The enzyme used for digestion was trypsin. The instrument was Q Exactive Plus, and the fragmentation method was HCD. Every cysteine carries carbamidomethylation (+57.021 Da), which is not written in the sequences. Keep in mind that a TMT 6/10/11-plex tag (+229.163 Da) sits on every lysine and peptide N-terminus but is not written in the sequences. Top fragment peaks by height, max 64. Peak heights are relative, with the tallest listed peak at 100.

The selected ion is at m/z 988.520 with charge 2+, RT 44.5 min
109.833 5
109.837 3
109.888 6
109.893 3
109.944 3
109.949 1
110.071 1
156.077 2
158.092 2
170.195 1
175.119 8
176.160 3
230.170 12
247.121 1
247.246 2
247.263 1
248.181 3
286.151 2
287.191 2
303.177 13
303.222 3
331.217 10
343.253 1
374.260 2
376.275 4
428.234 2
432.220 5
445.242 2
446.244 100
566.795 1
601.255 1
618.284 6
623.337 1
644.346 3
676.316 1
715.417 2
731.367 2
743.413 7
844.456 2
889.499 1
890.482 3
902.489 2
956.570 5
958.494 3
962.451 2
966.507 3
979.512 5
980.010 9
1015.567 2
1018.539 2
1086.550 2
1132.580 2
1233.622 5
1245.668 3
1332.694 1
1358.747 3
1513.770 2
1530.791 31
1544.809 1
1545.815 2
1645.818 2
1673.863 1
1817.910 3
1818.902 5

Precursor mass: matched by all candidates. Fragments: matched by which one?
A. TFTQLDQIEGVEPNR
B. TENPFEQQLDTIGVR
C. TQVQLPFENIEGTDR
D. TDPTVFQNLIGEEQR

The answer is D. b and y ions matched to peaks: 3 for A, 3 for B, 3 for C and 23 for D.

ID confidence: 99%
Marked peaks:
446.244  b(2)
1530.791  y(13)
303.177  y(2)
230.170  whole tag
331.217  b(1)
980.010  precursor-17^2
175.119  y(1)
743.413  b(5)
618.284  y(5)
1233.622  y(10)
432.220  y(3)
979.512  precursor-18^2
1245.668  b(9)
890.482  b(6)
644.346  b(4)
1358.747  b(10)
958.494  y(8)
303.222  a(1)
731.367  y(6)
715.417  a(5)
1645.818  y(14)
1018.539  b(7)
286.151  y(2)-17
1132.580  b(8)
1086.550  y(9)
445.242  PTVF internal
428.234  b(2)-18
1513.770  y(13)-17
1545.815  b(12) isotope
158.092  y(1)-17
844.456  y(7)
1673.863  b(13)
1544.809  b(12)
601.255  y(5)-17
1332.694  y(11)